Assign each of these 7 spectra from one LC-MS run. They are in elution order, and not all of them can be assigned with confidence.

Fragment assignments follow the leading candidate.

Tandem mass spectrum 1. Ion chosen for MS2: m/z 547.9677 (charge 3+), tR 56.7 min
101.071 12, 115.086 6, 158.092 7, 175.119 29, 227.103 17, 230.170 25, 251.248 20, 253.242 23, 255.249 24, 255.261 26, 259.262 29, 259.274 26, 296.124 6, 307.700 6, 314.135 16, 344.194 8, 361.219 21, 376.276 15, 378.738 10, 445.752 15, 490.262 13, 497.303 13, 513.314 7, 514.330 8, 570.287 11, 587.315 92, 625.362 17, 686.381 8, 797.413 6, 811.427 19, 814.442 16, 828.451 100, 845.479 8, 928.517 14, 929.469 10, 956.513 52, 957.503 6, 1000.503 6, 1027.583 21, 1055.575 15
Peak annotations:
175.12  y1
361.22  y3
490.26  y4
587.32  y5
686.38  y6
814.44  y7
929.47  y8
1000.50  y9
514.33  b2
828.45  b5
956.51  b6
1055.58  b7
158.09  y1-NH3
344.19  y3-NH3
570.29  y5-NH3
797.41  y7-NH3
497.30  b2-NH3
625.36  b3-NH3
811.43  b5-NH3
928.52  a6
1027.58  a7
227.10  int. PE
296.12  int. PES-H2O
314.14  int. PES
101.07  immonium Q
230.17  whole tag
Candidate: (tmt)-RQQADQVPESVR (prob. 0.99)

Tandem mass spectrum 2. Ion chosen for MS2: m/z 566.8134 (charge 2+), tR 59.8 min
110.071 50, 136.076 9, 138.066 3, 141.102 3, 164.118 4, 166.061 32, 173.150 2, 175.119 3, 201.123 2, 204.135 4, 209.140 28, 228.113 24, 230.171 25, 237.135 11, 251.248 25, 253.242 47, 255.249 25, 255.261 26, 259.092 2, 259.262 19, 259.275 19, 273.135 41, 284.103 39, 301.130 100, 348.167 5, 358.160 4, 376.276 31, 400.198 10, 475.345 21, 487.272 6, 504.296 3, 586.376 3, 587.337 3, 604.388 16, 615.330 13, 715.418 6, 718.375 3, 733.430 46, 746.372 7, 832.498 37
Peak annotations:
376.28  y1
475.35  y2
604.39  y3
733.43  y4
832.50  y5
301.13  b2
400.20  b3
586.38  y3-H2O
715.42  y4-H2O
273.14  a2
209.14  int. HV-CO
237.14  int. HV
259.09  int. EE
358.16  int. VEE
110.07  immonium H
136.08  immonium Y
230.17  whole tag
Candidate: YHVEEVK(tmt) (prob. 0.99)

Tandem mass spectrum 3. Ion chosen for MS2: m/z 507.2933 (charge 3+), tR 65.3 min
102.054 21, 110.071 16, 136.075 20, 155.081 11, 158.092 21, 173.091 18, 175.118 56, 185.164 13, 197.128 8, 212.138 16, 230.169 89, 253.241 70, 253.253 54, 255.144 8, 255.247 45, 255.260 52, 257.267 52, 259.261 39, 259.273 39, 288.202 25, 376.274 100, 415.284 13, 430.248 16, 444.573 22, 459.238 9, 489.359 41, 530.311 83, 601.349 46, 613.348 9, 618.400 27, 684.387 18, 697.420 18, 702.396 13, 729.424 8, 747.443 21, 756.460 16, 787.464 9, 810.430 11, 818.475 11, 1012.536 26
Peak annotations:
376.27  y1
489.36  y2
618.40  y3
747.44  y4
818.48  y5
415.28  b2
530.31  b3
601.35  b4
702.40  b5
684.39  b5-H2O
102.05  immonium E
230.17  whole tag
Candidate: K(tmt)GDATAEEIK(tmt) (prob. 0.95)

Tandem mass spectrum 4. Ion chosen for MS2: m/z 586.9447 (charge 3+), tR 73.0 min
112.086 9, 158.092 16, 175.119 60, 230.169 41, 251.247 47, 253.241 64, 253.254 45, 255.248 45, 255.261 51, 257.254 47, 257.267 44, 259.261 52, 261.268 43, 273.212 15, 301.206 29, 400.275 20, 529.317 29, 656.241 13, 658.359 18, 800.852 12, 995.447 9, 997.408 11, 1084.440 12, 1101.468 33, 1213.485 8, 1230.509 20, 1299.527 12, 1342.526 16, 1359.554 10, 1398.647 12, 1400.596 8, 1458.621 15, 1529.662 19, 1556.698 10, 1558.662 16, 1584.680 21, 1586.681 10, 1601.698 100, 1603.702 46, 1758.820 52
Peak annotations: nothing assigned
Candidate: unidentified

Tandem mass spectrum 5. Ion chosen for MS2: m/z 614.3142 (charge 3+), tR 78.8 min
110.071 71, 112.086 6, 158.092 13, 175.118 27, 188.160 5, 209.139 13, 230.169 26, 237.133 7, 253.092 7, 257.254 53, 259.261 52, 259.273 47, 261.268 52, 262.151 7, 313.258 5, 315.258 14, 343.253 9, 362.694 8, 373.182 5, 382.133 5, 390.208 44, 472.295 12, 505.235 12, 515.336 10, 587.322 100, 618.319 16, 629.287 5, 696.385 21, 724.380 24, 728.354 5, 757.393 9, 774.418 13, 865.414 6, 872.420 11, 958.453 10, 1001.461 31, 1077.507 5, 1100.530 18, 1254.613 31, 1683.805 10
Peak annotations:
175.12  y1
262.15  y2
390.21  y3
505.24  y4
618.32  y5
774.42  y6
1254.61  y10
343.25  b1
472.30  b2
587.32  b3
724.38  b4
362.69  b4^2
158.09  y1-NH3
373.18  y3-NH3
757.39  y6-NH3
872.42  y7-NH3
1001.46  y8-NH3
1100.53  y9-NH3
315.26  a1
696.39  a4
209.14  int. HV-CO
237.13  int. HV
253.09  int. DH
382.13  int. EDH
110.07  immonium H
112.09  immonium R-NH3
230.17  whole tag
Candidate: (tmt)-LEDHVEDRLDQSR (prob. 0.75)

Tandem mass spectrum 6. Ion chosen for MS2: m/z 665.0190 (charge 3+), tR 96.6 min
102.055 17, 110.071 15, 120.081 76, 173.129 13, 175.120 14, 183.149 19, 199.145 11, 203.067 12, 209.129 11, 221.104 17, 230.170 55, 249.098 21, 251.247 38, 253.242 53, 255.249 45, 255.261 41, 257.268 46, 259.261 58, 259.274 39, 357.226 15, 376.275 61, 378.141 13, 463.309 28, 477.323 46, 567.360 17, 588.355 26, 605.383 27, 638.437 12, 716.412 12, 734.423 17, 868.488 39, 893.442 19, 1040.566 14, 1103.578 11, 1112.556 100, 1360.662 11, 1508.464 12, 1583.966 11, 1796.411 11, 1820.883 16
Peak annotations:
376.28  y1
477.32  y2
605.38  y3
734.42  y4
357.23  b3
567.36  b5
868.49  b8
1112.56  b10
588.36  y3-NH3
716.41  y4-H2O
173.13  a2
203.07  int. SD
102.06  immonium E
120.08  immonium F
230.17  whole tag
Candidate: TVRPLVSDEDFEQTK(tmt) (prob. 0.99)

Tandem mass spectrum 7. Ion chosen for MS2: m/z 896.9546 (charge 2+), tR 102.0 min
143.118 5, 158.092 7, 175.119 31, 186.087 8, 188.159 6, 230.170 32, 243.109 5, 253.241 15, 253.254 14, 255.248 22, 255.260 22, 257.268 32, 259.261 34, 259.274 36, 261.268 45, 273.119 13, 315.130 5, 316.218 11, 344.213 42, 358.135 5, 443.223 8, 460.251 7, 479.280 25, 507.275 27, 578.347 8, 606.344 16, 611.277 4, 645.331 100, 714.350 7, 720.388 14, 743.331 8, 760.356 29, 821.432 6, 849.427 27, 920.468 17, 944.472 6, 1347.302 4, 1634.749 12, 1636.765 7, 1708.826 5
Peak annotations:
175.12  y1
460.25  y4
645.33  y6
760.36  y7
944.47  y9
344.21  b1
507.28  b2
606.34  b3
720.39  b4
849.43  b5
920.47  b6
158.09  y1-NH3
273.12  y2-NH3
443.22  y4-NH3
743.33  y7-NH3
316.22  a1
479.28  a2
578.35  a3
821.43  a5
186.09  int. GQ
243.11  int. GQG
315.13  int. NEA
358.14  int. N(deam)GQG
230.17  whole tag
Candidate: (tmt)-NYVNEAIN(deam)GQGIDR (prob. 0.99)

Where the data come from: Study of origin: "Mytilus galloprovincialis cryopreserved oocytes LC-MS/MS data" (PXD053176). Sample from Mytilus galloprovincialis. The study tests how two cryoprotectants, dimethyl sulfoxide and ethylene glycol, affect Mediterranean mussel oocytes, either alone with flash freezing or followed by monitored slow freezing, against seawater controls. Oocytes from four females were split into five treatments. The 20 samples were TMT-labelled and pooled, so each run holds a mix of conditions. Sample details: material: oocytes; multiplexed conditions: seawater control, DMSO 1.5 M, ethylene glycol 1.5 M, each cryoprotectant with flash freezing or monitored slow freezing; fraction: 1. Protease used: trypsin. Tandem mass spectra were obtained on LTQ Orbitrap Elite.